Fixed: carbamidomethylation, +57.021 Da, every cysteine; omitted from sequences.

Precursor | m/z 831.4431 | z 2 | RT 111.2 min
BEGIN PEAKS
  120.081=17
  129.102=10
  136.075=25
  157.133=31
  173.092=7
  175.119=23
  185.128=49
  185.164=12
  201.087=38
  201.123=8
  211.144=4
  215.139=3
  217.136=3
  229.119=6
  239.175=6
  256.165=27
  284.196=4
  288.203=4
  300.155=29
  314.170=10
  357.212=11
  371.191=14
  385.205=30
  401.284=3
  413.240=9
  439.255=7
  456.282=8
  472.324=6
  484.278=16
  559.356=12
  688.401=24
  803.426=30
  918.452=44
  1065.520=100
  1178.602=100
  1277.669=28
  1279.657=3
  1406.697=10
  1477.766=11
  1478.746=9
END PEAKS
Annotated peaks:
175.119 y1
288.203 y2
401.284 y3
472.324 y4
559.356 y5
688.401 y6
803.426 y7
918.452 y8
1065.520 y9
1178.602 y10
1277.669 y11
1477.766 y13
185.128 b2
256.165 b3
385.205 b4
484.278 b5
157.133 a2
357.212 a4
456.282 a5
173.092 AE-28 internal
201.087 AE internal
201.123 EV-28 internal
229.119 EV internal
300.155 AEV internal
314.170 LAE internal
413.240 LAEV internal
120.081 imm. F
Likeliest peptide: ALAEVLFDDESALIR (99%)
Molecular formula: C74H120N18O25
Calculated monoisotopic mass: 1660.8672 Da
Mass error: +2.7 ppm
Intensity explained: 86%
Bond coverage: 13 of 14
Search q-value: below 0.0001
Source protein: ATP-dependent Clp protease ATP-binding subunit (IGS65_006955, A0AAX1K1P5)
Residues: 564-578
Species: Streptococcus mutans
Residues the ladder does not order: A1-L2

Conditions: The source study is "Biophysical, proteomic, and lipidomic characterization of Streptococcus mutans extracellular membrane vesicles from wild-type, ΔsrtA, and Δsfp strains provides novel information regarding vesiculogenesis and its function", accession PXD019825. The sample analysed here came from Streptococcus mutans serotype C. The sample: material: cytoplasmic membrane; medium: Terleckyj defined medium; genotype: srtA deletion. Protease for the digest: trypsin. The spectra were recorded on Q Exactive HF.